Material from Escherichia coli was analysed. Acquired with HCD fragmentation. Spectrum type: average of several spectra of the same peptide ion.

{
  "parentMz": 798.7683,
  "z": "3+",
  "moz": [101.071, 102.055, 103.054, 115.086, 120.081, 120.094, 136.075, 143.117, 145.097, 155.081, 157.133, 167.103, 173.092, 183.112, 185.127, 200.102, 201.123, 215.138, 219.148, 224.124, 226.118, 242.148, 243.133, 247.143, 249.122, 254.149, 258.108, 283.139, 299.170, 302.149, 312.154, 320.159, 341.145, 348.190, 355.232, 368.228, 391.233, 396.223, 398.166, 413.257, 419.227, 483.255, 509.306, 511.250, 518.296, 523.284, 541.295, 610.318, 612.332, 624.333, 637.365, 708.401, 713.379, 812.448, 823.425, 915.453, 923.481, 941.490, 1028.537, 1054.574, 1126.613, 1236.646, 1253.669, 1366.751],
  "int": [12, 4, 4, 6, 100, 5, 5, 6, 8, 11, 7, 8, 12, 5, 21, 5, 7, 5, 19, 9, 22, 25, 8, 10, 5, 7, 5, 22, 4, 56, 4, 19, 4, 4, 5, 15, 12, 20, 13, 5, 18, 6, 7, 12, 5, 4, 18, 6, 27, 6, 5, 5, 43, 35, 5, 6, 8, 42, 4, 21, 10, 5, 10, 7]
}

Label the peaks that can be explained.
y1+ 185.127
y2+ 242.148
y3+ 355.232
y5+ 541.295
y6+ 612.332
y7+ 713.379
y8+ 812.448
y9+ 941.490
y10+ 1054.574
y12+ 1253.669
y13+ 1366.751
b2+ 173.092
b3+ 320.159
b4+ 419.227
b5+ 518.296
b9+ 915.453
b10+ 1028.537
y5-H2O+ 523.284
y7-H2O++ 348.190
y9-H2O+ 923.481
y12-NH3+ 1236.646
b2-H2O+ 155.081
b3-H2O+ 302.149
a2+ 145.097
a4+ 391.233
int. VT-H2O 183.112
int. QA 200.102
int. VT 201.123
int. IE-CO 215.138
int. FV-CO 219.148
int. PQ 226.118
int. IE 243.133
int. FV 247.143
int. TF 249.122
int. AEG 258.108
int. PQG 283.139
int. QGI 299.170
int. VDP 312.154
int. DPQ 341.145
int. PQGI 396.223
int. DPQG 398.166
int. PQGII 509.306
int. PQGIIQ 637.365
imm. Q 101.071
imm. E 102.055
imm. F 120.081

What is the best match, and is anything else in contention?
ATFVVDPQGIIQAIEVTAEGIGR[Label:13C(6)15N(4)]
Estimated confidence: 0.99

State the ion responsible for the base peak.
m/z 120.081, ion imm. F, the immonium ion of phenylalanine.

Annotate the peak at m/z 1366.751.
Assignment for m/z 1366.751: y13+, i.e. the last 13 residues (IQAIEVTAEGIGR), charge 1+.

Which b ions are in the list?
b2, b3, b4, b5, b9 and b10.

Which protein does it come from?
Alkyl hydroperoxide reductase C (ahpC, P0AE08), residues 121 to 143.